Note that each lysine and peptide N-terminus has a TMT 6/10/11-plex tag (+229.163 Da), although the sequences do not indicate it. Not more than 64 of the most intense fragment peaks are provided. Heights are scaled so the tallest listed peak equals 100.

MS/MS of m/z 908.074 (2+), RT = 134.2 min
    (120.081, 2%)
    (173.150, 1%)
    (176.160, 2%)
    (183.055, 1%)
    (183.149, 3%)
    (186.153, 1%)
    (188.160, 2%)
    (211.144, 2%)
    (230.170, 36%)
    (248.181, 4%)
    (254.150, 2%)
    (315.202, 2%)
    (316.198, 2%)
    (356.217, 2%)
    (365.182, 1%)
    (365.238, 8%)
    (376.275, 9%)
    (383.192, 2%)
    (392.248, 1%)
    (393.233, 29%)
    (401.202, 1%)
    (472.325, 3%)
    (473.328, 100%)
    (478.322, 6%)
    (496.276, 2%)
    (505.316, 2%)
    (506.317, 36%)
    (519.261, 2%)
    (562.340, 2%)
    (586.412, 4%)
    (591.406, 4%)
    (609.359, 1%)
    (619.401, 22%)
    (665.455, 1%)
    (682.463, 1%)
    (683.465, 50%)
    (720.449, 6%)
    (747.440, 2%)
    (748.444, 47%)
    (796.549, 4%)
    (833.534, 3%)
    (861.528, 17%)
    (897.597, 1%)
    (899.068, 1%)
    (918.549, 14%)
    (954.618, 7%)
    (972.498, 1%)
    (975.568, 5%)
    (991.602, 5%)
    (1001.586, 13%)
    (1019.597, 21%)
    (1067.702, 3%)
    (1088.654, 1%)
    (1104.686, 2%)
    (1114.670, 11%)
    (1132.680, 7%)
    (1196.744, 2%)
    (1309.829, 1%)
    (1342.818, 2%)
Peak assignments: {"y2": 473.328, "y4": 683.465, "b4": 748.444, "b2": 506.317, "tag ion": 230.170, "b1": 393.233, "b3": 619.401, "b7": 1019.597, "b5": 861.528, "b6": 918.549, "b7-H2O": 1001.586, "b8-H2O": 1114.670, "y1": 376.275, "a1": 365.238, "y7": 954.618, "b8": 1132.680, "a2": 478.322, "a4": 720.449, "a7": 991.602, "y5": 796.549, "a3": 591.406, "y3": 586.412, "y8": 1067.702, "a5": 833.534, "int(IP-CO)": 183.149, "y9": 1196.744, "a8": 1104.686, "int(IP)": 211.144, "b10": 1342.818, "int(LIE)": 356.217, "y10": 1309.829, "p-H2O²⁺": 899.068, "y6": 897.597, "y4-H2O": 665.455, "int(EIGT)": 401.202}
Possible sequences:
* YLIEIGTIPLPK | near certain, 99%
Mods: only the fixed ones | Elemental formula: C82[13C]8H149N15[15N]2O21 | Calculated monoisotopic mass: 1814.1323 Da | Backbone bonds with an ion: 11 of 11 | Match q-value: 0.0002 | Measured neutral mass: 1814.133 Da | Residues the ladder does not order: none

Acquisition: The sample under study is from Drosophila melanogaster. The sample: run type: fraction series; strain: w1118; material: thorax (skeletal muscle), male; mixed conditions: age 1 week and 8 weeks; fraction: 14. The protease used was trypsin. Fragmentation: HCD; instrument: Orbitrap Fusion.